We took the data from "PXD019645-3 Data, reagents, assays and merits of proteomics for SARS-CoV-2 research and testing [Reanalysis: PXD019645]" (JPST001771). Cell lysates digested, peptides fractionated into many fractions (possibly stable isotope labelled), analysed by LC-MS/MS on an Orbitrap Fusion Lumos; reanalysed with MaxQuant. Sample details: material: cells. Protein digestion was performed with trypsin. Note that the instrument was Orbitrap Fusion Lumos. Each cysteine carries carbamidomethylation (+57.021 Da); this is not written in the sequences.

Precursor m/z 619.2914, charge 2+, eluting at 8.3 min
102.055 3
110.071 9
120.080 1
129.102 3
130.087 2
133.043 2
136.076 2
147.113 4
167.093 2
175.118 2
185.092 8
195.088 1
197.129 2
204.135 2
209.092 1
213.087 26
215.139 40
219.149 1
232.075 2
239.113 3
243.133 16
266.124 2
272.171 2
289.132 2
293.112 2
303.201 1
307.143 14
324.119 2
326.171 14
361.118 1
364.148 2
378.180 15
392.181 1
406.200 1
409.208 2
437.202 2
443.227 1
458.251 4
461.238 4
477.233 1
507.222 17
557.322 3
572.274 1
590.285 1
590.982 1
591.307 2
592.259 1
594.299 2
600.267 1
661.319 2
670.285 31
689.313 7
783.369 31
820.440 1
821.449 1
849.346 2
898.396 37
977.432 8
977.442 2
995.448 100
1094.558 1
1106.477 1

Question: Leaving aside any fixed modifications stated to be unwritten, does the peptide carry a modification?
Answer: No, there is none to report.

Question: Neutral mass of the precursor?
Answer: Taking the proton mass 1.00728 off the m/z and then multiplying by 2 gives 1236.568 Da.

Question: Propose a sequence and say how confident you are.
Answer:
  LEPDLYEACK - 99%

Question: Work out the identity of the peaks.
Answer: y1 +K at 147.113, y2 +C at 307.143, y3 +A at 378.180, y4 +E at 507.222, y5 +Y at 670.285, y6 +L at 783.369, y7 +D at 898.396, y8 +P at 995.448, b2 +LE at 243.133, y1-H2O at 129.102, y1-NH3 at 130.087, y2-H2O at 289.132, y8-H2O at 977.442, y9-H2O at 1106.477, b4-H2O at 437.202, a2 at 215.139, internal-PD-CO at 185.092, internal-PD at 213.087, internal-AC at 232.075, internal-YE at 293.112, internal-PDL at 326.171, internal-EAC at 361.118, internal-YEA at 364.148, internal-DLY at 392.181, internal-LYE at 406.200, internal-LYEA at 477.233, internal-PDLYEA at 689.313, imm E at 102.055, imm C(cam) at 133.043, imm Y at 136.076

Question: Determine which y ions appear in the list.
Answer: y1, y2, y3, y4, y5, y6, y7 and y8.

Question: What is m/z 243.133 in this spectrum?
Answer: You are looking at b2 at m/z 243.133, which corresponds to the first 2 residues (LE), charge 1+.

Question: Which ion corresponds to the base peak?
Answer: The signal at m/z 995.448 corresponds to y8, namely the last 8 residues (PDLYEACK), charge 1+.